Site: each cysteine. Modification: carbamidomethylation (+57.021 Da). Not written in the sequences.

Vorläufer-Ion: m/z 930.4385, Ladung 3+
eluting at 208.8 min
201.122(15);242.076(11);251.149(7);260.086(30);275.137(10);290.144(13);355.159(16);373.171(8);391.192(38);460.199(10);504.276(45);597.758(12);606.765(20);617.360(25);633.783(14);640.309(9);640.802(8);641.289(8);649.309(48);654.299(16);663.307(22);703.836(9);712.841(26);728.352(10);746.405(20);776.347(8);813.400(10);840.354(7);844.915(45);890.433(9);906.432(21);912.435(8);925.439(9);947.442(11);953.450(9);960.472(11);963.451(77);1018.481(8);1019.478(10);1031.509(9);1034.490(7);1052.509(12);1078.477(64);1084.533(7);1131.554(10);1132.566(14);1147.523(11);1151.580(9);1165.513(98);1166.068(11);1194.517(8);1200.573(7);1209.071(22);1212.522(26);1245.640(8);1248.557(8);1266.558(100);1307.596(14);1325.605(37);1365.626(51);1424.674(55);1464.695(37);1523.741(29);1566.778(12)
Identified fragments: 201.122 is int(SL) | 242.076 is b3-H2O | 260.086 is b3 | 290.144 is y2 | 355.159 is b4-H2O | 373.171 is b4 | 391.192 is y3 | 460.199 is b5 | 504.276 is y4 | 597.758 is b11-H2O(2+) | 606.765 is b11(2+) | 617.360 is y5 | 633.783 is y11(2+) | 641.289 is b7-H2O | 654.299 is b12-H2O(2+) | 663.307 is b12(2+) | 703.836 is b13-H2O(2+) | 712.841 is b13(2+) | 746.405 is y6 | 906.432 is y7 | 963.451 is y8 | 1078.477 is y9 | 1165.513 is y10 | 1194.517 is b11-H2O | 1209.071 is y21(2+) | 1212.522 is b11 | 1248.557 is y11-H2O | 1266.558 is y11 | 1307.596 is b12-H2O | 1325.605 is b12 | 1365.626 is y12 | 1424.674 is b13 | 1464.695 is y13 | 1523.741 is b14
Proposed sequence: DGSLSAQWEHTLVVTSDGCEILTDR [favoured, 70%]
Measured neutral mass: 2788.294 Da

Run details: The proteins underwent trypsin digestion. The fragmentation method was HCD, and the measurements were made on Q Exactive.